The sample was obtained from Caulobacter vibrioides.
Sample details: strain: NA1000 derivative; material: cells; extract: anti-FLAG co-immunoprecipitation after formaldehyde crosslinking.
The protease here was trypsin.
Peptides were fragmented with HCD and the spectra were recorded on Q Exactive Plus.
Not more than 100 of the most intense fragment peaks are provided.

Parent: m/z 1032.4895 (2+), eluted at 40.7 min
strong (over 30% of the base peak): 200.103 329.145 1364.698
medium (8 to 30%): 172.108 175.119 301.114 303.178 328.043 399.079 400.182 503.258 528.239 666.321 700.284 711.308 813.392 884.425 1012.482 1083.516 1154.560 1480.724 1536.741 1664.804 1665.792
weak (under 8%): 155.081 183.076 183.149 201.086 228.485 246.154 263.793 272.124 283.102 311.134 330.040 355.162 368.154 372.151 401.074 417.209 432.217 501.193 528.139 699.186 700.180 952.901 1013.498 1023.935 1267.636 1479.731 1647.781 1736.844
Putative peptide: [+57.0215]-AAEAQGDPIAAQAFYAEGAR (confidence 70%)
Peak assignments: a2 172.108, y1 175.119, internal AE-H2O 183.076, b2 200.103, internal AE 201.086, y2 246.154, internal AEA 272.124, internal QGD 301.114, y3 303.178, b3-H2O 311.134, b3 329.145, internal AQGD 372.151, b4 400.182, y4 432.217, y5 503.258, b5 528.239, y6 666.321, b7 700.284, y7 813.392, y8 884.425, y9 1012.482, y10 1083.516, y11 1154.560, y12 1267.636, y13 1364.698, y14 1479.731, y14 isotope 1480.724, y15 1536.741, y16-NH3 1647.781, y16 1664.804